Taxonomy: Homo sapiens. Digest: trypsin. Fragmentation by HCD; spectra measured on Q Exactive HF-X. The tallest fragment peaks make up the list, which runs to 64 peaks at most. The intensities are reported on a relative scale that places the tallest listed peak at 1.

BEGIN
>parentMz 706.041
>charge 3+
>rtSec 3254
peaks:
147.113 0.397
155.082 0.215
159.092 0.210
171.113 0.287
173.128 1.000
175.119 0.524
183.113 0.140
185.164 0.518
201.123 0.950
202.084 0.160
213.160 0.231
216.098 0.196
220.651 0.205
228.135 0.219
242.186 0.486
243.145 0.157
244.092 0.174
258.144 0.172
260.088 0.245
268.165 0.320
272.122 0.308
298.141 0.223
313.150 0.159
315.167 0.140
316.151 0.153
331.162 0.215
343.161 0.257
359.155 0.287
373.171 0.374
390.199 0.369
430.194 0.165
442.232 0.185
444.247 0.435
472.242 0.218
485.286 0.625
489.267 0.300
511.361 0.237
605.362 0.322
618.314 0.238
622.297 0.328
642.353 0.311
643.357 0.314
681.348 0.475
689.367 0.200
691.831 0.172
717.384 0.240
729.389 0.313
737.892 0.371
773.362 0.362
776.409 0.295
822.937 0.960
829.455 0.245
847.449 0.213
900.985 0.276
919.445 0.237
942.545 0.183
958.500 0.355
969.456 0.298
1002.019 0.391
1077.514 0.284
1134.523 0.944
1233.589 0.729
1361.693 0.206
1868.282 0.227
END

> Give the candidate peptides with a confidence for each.
LSDGVAVLKVGGTSDVEVNEK (99%)

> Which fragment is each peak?
mz,ion
173.128,a2+
822.937,y16++
201.123,b2+
1134.523,y11+
1233.589,y12+
185.164,internal-VL-CO
242.186,internal-LK
681.348,y13++
444.247,a5+
147.113,y1+
1002.019,y20++
373.171,b4+
737.892,y14++
390.199,y3+
958.500,y19++
729.389,y14-NH3++
642.353,b7+
272.122,internal-DGV
489.267,y4+
359.155,internal-SDGV
171.113,internal-VA
1077.514,y10+
900.985,y18++
343.161,internal-EVN
260.088,internal-SDG
717.384,y6+
618.314,y5+
919.445,y8+
213.160,internal-VL
298.141,b3-H2O+
228.135,internal-GVA
472.242,b5+
1361.693,y13+
216.098,internal-GGT
442.232,internal-VEVN
244.092,internal-NE
258.144,y2-H2O+
316.151,b3+
183.113,b2-H2O+
315.167,internal-VGGT

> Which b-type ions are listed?
b2, b3, b4, b5 and b7.

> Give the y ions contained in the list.
y1, y3, y4, y5, y6, y8, y10, y11, y12, y13, y14, y16, y18, y19 and y20.

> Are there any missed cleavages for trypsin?
It contains 1, located after K9.

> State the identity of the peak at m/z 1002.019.
Ion: y20++. m/z: 1002.019. Corresponds to the last 20 residues (SDGVAVLKVGGTSDVEVNEK), charge 2+.